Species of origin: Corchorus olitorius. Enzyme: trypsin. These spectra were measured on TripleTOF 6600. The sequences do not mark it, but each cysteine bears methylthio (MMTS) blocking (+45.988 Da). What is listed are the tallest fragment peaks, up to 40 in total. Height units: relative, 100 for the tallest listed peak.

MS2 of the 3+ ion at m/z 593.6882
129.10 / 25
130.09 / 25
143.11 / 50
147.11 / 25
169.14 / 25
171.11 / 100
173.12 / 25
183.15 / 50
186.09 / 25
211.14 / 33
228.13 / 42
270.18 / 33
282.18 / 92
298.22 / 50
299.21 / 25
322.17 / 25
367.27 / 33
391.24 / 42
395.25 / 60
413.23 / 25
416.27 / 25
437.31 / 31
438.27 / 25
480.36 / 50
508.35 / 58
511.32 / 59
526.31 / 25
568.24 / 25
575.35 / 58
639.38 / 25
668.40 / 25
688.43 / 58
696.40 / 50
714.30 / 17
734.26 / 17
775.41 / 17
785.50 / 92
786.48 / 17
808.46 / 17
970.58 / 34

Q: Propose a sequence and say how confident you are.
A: VAVLGAAGGIGQPLALLMK - 0.99

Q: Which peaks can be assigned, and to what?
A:
m/z 147.11: y1 +K
m/z 391.24: y3 +LM
m/z 575.35: y5 +AL
m/z 688.43: y6 +L
m/z 785.50: y7 +P
m/z 970.58: y9 +GQ
m/z 171.11: b2 +VA
m/z 270.18: b3 +V
m/z 511.32: b6 +LGA
m/z 639.38: b8 +AG
m/z 696.40: b9 +G
m/z 129.10: y1-H2O
m/z 130.09: y1-NH3
m/z 143.11: a2
m/z 668.40: a9
m/z 183.15: PL-CO internal
m/z 186.09: GQ internal
m/z 211.14: PL internal
m/z 228.13: GGI internal
m/z 282.18: PLA internal
m/z 508.35: PLALL internal